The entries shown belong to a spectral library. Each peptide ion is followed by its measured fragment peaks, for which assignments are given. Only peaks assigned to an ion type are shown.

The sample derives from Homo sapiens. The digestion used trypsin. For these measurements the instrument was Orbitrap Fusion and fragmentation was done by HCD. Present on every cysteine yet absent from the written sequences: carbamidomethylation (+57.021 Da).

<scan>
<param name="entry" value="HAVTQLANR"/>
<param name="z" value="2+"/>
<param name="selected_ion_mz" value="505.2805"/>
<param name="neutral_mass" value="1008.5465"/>
<productMz>801.458 872.496 209.104 702.389 181.109 290.161 175.119 308.172 601.344 496.277 158.092 473.283 784.429 584.319 360.199 230.114 260.138 272.134 537.275 854.486 391.213</productMz>
<int>100 82 60 44 30 16 15 10 9 8 6 5 5 5 4 4 3 3 3 3 2</int>
<assignment>"y7" "y8" "b2" "y6" "a2" "b3-18" "y1" "b3" "y5" "prec-18(2+)" "y1-17" "y4" "y7-17" "y5-17" "y3" "TQ internal" "b5-18(2+)" "y2-17" "b5" "y8-18" "b4-18"</assignment>
</scan>
Probability: 0.99

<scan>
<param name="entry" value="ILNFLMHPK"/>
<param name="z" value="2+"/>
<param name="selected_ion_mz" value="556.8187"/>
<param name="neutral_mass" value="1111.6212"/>
<productMz>886.462 199.180 120.081 772.418 244.166 375.203 625.350 512.262 381.224 227.175 999.553 869.437 382.189 129.103 341.218 147.113 228.135 529.257 234.125 235.119 363.215 269.107 262.120 130.086 506.243 226.155 488.283</productMz>
<int>100 89 42 39 38 38 33 32 28 28 27 20 16 16 15 15 14 14 12 10 9 9 9 9 8 8 7</int>
<assignment>"y7" "a2" "Imm-F" "y6" "y2" "LNF internal" "y5" "y4" "y3" "b2" "y8" "y7-17" "LMH internal" "y1-18" "b3" "y1" "LN internal" "FLMH internal" "NF-28 internal" "HP internal" "y3-18" "MH internal" "NF internal" "y1-17" "NFLM internal" "y2-18" "b4"</assignment>
</scan>
Probability: 0.99

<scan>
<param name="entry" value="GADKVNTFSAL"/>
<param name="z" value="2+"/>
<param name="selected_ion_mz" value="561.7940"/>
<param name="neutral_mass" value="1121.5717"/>
<productMz>120.081 686.348 132.102 203.139 668.336 471.256 585.301 902.438 216.098 920.443 453.247 487.250 129.065 903.421 669.327 833.428 372.185</productMz>
<int>100 47 39 33 25 20 18 18 16 16 14 14 13 11 10 8 7</int>
<assignment>"Imm-F" "b7" "y1" "y2" "b7-18" "b5" "b6" "b9-18" "a3" "b9" "b5-18" "b10-18(2+)" "b2" "b9-17" "b7-17" "b8" "b4"</assignment>
</scan>
Probability: 0.99